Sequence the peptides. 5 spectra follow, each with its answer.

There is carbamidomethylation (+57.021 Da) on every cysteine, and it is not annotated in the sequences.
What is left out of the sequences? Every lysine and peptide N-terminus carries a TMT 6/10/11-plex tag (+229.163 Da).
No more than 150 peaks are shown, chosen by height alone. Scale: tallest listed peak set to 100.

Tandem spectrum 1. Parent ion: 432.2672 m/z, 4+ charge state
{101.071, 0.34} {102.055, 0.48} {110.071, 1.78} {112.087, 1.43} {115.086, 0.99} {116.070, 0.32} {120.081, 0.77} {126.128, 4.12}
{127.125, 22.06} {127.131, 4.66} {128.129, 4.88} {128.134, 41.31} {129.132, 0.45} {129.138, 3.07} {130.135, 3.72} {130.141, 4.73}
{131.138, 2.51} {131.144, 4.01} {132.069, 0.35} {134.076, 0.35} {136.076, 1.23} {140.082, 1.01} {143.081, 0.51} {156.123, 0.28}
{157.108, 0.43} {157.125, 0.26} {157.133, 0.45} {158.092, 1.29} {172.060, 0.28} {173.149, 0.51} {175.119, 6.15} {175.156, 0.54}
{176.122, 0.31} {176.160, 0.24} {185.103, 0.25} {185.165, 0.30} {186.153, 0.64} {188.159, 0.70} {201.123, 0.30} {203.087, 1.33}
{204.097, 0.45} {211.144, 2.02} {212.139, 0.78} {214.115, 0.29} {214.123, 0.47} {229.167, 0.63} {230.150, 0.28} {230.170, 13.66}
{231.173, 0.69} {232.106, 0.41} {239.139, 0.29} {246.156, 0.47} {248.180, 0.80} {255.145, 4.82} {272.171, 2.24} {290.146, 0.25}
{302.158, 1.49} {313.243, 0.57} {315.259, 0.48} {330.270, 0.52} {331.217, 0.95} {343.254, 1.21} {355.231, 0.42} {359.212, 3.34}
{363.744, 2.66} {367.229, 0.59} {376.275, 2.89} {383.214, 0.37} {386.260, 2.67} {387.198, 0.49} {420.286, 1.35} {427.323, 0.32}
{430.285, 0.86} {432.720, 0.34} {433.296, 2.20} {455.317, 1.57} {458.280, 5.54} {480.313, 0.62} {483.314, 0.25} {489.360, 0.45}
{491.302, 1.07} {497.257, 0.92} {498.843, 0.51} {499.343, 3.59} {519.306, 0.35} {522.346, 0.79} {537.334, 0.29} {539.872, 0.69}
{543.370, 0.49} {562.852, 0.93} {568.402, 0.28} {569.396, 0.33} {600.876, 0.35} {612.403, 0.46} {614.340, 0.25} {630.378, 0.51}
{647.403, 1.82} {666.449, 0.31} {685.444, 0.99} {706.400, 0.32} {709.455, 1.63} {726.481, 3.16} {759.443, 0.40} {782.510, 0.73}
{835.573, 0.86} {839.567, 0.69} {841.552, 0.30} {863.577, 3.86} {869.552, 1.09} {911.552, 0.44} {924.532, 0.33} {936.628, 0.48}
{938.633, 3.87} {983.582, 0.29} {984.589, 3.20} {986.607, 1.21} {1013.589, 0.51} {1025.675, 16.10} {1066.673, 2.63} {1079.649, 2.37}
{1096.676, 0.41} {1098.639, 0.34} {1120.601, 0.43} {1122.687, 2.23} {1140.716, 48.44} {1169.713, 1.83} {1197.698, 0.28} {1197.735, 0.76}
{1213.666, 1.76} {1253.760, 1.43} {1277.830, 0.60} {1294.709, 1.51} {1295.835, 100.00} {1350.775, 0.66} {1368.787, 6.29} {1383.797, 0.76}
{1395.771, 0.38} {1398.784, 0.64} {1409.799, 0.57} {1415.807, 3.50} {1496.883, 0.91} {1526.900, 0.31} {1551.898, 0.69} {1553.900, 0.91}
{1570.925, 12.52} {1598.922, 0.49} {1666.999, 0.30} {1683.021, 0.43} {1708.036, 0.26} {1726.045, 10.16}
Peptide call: IYKTDRDK
Confidence: fairly high
Other candidates: n/a
Monoisotopic mass: 1725.0394 Da
Precursor mass error: +0.2 ppm
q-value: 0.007
Labelled peaks:
imm R-17	112.087
reporter	126.128
reporter	127.125
reporter	127.131
reporter	128.129
reporter	128.134
reporter	129.132
reporter	129.138
reporter	130.135
reporter	130.141
reporter	131.138
reporter	131.144
imm Y	136.076
whole tag	230.170
whole tag isotope	231.173
y2^2	246.156
a1	315.259
b1	343.254
y1	376.275
y2	491.302
y3-17	630.378
y3	647.403
a3	835.573
b3	863.577
b5	1079.649
b7	1350.775
y7	1383.797
prec	1726.045

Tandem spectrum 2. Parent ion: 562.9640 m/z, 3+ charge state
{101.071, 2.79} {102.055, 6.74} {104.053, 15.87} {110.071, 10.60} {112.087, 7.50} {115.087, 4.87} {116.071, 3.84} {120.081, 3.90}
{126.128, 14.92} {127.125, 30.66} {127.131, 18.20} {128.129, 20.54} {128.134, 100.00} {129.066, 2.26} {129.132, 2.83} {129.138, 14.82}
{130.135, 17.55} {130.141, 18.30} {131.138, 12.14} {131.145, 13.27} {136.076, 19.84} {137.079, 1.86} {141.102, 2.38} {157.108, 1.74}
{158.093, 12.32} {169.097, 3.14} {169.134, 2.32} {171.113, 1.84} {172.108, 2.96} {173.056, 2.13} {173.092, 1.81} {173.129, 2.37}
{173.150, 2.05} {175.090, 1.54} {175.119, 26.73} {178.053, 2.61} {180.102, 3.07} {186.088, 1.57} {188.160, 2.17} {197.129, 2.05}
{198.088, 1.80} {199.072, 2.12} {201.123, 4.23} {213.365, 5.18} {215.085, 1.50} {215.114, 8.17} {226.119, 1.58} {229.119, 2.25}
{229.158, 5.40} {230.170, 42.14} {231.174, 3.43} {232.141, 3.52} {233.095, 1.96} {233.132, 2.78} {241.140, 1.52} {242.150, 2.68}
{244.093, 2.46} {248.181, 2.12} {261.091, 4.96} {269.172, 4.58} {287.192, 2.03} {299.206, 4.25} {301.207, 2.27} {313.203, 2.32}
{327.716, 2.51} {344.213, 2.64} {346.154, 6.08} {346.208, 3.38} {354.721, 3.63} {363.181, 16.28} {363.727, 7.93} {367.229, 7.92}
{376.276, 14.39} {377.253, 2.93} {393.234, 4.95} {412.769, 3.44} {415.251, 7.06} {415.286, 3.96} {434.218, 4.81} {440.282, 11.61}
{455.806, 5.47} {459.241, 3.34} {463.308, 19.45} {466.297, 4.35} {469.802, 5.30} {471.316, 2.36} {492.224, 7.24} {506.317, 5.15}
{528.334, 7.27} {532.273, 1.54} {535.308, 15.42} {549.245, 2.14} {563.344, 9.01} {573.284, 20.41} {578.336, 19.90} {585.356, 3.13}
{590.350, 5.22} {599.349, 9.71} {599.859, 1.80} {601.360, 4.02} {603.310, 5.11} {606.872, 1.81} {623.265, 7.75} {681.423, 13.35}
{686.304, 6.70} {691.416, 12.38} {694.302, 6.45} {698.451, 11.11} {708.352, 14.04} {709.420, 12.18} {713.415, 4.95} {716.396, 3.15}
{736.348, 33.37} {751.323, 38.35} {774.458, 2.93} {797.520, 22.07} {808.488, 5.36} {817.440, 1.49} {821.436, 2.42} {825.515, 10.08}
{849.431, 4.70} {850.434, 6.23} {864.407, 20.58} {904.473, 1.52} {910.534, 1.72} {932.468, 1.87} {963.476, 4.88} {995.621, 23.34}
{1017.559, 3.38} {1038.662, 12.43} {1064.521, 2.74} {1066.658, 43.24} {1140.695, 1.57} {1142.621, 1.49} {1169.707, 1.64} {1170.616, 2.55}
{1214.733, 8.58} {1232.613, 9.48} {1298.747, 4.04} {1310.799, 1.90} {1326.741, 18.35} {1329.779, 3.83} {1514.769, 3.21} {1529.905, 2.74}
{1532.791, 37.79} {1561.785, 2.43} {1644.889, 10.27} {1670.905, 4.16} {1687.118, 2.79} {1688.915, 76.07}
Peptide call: NDGGYLM[+15.9949]IDSK
Confidence: high
Other candidates: n/a
Monoisotopic mass: 1685.8700 Da
Precursor mass error: +0.1 ppm
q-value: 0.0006
Labelled peaks:
imm M	104.053
reporter	126.128
reporter	127.125
reporter	127.131
reporter	128.129
reporter	128.134
reporter	129.132
reporter	129.138
reporter	130.135
reporter	130.141
reporter	131.138
reporter	131.145
imm Y	136.076
imm Y isotope	137.079
whole tag	230.170
whole tag isotope	231.174
b1	344.213
y1	376.276
b2	459.241
y2	463.308
b4	573.284
y3	578.336
y4	691.416
a5	708.352
b5	736.348
y5-64	774.458
y5-17	821.436
b6	849.431
b7-64	932.468

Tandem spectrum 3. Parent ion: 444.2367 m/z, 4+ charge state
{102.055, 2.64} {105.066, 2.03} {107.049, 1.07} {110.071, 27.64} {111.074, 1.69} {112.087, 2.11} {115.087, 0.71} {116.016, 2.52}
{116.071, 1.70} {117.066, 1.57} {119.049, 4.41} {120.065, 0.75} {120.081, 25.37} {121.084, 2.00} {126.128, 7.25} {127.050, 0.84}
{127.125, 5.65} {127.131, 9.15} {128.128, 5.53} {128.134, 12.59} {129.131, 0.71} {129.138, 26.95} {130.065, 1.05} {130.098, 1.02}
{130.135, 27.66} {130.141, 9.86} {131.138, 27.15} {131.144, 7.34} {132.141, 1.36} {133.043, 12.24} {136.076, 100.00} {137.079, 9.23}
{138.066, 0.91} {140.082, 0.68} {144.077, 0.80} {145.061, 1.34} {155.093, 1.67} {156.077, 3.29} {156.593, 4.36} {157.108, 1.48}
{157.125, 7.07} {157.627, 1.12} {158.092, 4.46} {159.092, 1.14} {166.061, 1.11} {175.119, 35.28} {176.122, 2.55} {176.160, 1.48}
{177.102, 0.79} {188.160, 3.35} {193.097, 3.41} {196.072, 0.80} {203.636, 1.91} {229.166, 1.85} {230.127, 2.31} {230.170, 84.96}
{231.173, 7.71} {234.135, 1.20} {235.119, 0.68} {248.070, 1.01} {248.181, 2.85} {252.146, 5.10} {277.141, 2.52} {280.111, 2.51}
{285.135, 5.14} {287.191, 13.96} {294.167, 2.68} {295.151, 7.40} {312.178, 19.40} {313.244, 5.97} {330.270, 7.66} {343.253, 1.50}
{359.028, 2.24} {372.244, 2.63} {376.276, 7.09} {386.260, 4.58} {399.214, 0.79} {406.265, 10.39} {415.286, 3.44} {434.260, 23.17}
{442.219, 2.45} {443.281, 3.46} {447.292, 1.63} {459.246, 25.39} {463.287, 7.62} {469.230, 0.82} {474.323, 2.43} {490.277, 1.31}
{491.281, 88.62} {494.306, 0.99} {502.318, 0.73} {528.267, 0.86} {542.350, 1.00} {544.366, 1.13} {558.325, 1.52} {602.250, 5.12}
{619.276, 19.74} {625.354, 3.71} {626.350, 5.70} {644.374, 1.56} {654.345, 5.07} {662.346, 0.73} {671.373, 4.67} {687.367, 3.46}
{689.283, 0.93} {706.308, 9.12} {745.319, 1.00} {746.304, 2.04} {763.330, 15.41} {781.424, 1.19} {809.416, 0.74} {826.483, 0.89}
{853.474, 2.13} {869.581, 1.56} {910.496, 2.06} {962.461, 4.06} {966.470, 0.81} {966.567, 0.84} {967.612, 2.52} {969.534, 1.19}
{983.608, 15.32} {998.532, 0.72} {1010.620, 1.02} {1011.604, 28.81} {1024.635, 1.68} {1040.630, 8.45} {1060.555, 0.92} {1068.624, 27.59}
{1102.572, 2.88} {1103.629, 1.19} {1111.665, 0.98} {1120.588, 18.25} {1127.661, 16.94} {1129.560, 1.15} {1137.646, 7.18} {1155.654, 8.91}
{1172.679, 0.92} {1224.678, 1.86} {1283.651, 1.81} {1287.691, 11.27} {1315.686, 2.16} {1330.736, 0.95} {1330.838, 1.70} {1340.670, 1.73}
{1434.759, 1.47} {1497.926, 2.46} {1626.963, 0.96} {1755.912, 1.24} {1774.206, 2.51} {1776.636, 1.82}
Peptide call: GFGYKGSCFHR
Confidence: high
Other candidates: n/a
Monoisotopic mass: 1772.9186 Da
Precursor mass error: -0.5 ppm
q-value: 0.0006
Labelled peaks:
imm H	110.071
imm H isotope	111.074
imm R-17	112.087
internal GS-28	117.066
imm F	120.081
imm F isotope	121.084
reporter	126.128
internal GS-18	127.050
reporter	127.125
reporter	127.131
reporter	128.128
reporter	128.134
reporter	129.131
reporter	129.138
reporter	130.135
reporter	130.141
reporter	131.138
reporter	131.144
reporter isotope	132.141
imm C(cam)	133.043
imm Y	136.076
imm Y isotope	137.079
internal GS	145.061
y2^2	156.593
y1-18	157.108
y1-17	158.092
y1	175.119
y1 isotope	176.122
y3^2	230.127
whole tag	230.170
whole tag isotope	231.173
internal SC	248.070
internal FH	285.135
b1	287.191
y2-18	294.167
y2-17	295.151
y2	312.178
a2	406.265
internal KG	415.286
b2	434.260
y3-17	442.219
y3	459.246
a3	463.287
b3	491.281
internal KGS	502.318
y4-17	602.250
y4	619.276
a4	626.350
b4	654.345
internal KGSC	662.346
y5-17	689.283
y5	706.308
y6-18	745.319
y6-17	746.304
y6	763.330
a5	983.608
b5	1011.604
a6	1040.630
b6	1068.624
y7-18	1102.572
y7	1120.588
a7	1127.661
b7-18	1137.646
b7	1155.654
y8	1283.651
a8	1287.691
b8	1315.686
y9	1340.670

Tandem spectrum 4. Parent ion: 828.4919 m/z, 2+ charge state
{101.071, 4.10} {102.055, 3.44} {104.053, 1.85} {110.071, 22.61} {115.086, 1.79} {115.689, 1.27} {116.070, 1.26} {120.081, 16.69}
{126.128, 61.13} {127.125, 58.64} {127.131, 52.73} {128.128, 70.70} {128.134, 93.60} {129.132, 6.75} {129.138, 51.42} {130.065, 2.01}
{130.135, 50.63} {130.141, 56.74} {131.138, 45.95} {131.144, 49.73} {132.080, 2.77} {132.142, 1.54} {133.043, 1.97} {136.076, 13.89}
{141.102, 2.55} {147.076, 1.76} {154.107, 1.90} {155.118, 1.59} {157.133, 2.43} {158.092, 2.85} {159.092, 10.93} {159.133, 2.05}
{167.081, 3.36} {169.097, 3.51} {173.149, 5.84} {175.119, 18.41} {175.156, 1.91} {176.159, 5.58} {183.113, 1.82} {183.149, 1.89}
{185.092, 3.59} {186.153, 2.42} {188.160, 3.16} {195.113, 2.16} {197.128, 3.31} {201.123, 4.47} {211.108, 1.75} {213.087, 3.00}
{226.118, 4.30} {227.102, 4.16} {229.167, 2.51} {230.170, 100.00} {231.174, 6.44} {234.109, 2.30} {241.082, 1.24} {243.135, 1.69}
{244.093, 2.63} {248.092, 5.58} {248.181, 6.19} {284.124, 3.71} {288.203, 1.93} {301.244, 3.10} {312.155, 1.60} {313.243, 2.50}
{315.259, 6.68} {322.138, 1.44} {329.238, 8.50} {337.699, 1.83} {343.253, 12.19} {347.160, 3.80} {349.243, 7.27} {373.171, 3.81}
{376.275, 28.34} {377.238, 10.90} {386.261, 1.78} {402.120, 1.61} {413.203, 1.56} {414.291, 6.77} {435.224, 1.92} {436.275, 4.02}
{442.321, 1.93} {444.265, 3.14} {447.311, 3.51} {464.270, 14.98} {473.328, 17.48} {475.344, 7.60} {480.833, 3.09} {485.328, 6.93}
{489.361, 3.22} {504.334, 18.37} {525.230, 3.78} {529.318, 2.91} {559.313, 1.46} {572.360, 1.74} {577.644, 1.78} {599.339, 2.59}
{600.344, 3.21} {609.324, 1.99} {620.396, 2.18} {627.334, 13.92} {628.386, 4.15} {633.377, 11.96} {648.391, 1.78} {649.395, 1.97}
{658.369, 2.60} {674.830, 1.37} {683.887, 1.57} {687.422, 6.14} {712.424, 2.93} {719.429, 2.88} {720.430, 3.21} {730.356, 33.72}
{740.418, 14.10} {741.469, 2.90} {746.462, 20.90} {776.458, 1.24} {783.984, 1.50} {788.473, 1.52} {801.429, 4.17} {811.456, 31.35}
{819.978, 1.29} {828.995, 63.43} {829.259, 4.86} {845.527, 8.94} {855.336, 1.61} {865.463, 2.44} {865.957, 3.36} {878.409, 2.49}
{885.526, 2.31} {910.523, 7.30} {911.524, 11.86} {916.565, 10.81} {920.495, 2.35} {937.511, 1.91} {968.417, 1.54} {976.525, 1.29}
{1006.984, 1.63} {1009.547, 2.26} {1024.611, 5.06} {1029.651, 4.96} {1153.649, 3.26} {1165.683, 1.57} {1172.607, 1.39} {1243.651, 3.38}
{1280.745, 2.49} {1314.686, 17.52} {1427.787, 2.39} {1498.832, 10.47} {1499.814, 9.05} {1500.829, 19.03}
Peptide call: FSYLAVIEGAK
Confidence: high
Other candidates: n/a
Monoisotopic mass: 1654.9700 Da
Precursor mass error: -0.4 ppm
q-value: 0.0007
Labelled peaks:
imm E	102.055
imm F	120.081
reporter	126.128
reporter	127.125
reporter	127.131
reporter	128.128
reporter	128.134
reporter	129.132
reporter	129.138
reporter	130.135
reporter	130.141
reporter	131.138
reporter	131.144
reporter isotope	132.142
imm Y	136.076
whole tag	230.170
whole tag isotope	231.174
a1	349.243
y1	376.275
b1	377.238
internal SYLA	435.224
a2	436.275
y2	447.311
b2	464.270
y3	504.334
a3	599.339
b3-18	609.324
b3	627.334
y4	633.377
a4	712.424
b4	740.418
y5	746.462
b5	811.456
prec-17^2	819.978
y6	845.527
b6	910.523
y7	916.565
y8	1029.651

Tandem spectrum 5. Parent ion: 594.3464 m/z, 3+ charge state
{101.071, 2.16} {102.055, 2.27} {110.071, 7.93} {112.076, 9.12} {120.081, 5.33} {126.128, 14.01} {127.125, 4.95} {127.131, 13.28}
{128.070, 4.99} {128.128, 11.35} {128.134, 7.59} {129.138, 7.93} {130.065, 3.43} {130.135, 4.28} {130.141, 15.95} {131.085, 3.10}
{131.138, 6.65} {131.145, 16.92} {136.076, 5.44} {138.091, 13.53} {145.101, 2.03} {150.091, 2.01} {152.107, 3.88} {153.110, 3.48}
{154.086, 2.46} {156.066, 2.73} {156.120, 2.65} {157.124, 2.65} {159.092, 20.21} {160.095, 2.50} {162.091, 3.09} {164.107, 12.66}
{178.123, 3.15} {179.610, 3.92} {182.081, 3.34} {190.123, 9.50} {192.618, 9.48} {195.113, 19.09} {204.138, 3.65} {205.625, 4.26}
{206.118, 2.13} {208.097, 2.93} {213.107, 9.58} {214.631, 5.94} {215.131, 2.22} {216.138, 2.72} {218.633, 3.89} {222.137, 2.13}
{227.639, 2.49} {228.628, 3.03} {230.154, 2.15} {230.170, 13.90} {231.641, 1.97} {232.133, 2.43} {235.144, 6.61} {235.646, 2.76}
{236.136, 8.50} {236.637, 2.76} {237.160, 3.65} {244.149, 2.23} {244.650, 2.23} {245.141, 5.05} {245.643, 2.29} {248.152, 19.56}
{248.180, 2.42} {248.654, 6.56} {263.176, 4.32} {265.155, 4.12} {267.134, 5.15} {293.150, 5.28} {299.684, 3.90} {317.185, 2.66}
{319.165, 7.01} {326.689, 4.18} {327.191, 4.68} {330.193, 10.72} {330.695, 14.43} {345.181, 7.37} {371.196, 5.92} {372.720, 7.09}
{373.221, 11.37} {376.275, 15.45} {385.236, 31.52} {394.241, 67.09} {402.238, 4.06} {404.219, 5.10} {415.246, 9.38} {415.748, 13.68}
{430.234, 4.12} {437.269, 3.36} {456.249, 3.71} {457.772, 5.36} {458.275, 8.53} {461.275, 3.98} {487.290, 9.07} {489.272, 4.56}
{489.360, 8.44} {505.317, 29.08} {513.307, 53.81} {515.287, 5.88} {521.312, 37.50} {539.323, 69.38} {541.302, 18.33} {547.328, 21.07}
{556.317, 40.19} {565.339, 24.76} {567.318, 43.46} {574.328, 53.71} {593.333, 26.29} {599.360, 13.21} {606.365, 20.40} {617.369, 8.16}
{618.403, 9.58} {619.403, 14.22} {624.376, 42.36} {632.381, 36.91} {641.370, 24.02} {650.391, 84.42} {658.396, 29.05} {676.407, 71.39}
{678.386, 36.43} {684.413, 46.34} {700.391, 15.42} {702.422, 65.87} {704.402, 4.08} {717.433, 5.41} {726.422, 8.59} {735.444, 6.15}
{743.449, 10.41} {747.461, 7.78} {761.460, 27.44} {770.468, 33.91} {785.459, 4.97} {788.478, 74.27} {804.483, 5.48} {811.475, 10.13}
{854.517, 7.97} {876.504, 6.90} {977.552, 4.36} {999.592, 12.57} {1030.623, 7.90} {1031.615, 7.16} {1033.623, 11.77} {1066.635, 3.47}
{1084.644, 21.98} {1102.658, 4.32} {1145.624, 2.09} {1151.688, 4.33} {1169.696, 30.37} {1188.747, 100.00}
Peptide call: YLLQETWLEK
Confidence: fairly high
Other candidates: n/a
Monoisotopic mass: 1780.0177 Da
Precursor mass error: -0.2 ppm
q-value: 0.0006
Labelled peaks:
imm Q	101.071
imm E	102.055
reporter	126.128
reporter	127.125
reporter	127.131
reporter	128.128
reporter	128.134
reporter	129.138
reporter	130.135
reporter	130.141
reporter	131.138
reporter	131.145
imm Y	136.076
imm W	159.092
imm W isotope	160.095
whole tag	230.170
y2-17^2	244.650
y1	376.275
y2	505.317
y3	618.403
b3	619.403
b4	747.461
y4	804.483
b5	876.504
b6	977.552
b7-18	1145.624

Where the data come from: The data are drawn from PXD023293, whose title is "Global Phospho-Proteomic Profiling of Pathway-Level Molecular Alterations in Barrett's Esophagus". The origin of the sample is Homo sapiens. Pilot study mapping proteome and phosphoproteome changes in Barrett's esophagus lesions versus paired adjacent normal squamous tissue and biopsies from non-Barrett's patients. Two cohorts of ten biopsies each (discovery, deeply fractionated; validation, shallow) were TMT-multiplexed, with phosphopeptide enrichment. Protein cleavage by trypsin. Analysis was carried out on Q Exactive HF-X. Peaks come from MaxQuant's processed lists, in which most multiply charged fragments are given as 1+.